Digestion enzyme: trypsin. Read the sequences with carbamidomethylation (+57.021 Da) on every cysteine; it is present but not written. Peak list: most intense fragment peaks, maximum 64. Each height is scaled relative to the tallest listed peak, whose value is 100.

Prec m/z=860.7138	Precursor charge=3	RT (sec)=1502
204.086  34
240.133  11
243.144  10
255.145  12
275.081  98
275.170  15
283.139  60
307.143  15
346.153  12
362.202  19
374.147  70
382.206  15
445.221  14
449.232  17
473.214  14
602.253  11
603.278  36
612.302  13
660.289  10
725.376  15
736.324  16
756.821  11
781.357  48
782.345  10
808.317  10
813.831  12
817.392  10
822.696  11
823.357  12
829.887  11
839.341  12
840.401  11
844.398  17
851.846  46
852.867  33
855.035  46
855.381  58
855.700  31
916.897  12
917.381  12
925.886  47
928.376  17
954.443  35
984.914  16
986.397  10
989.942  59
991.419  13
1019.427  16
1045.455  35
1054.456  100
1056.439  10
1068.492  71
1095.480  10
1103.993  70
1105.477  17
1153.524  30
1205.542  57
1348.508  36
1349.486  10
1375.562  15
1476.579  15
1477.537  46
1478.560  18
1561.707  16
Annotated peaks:
275.170  y3+ +GAK
362.202  y4+ +S
449.232  y5+ +S
612.302  y6+ +Y
725.376  y7+ +L
840.401  y8+ +D
954.443  y9+ +N
1068.492  y10+ +N
1205.542  y11+ +H
603.278  y11++
1561.707  y14+ +PCV
781.357  y14++
925.886  y16++ +EC
989.942  y17++ +K
1054.456  y18++ +E
1103.993  y19++ +V
1153.524  y20++ +V
822.696  y21+++ +C
275.081  b3+ +GGC
374.147  b4+ +V
473.214  b5+ +V
602.253  b6+ +E
1019.427  b9+ +KEC
1375.562  b12+ +PCV
756.821  b13++ +H
813.831  b14++ +N
928.376  b16++ +ND
984.914  b17++ +L
852.867  y15-NH3++
916.897  y16-H2O++
917.381  y16-NH3++
1045.455  y18-H2O++
1095.480  y19-NH3++
346.153  a4+
445.221  a5+
855.035  p-NH3+++
Proposed peptides:
* GGCVVEKECPCVHNNDLYSSGAK, 0.99
Calculated monoisotopic mass: 2579.1203 Da
Explained intensity: 66%
Bond coverage: 16 of 22
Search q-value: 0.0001
Protein's organism: Homo sapiens
Precursor neutral mass: 2579.120 Da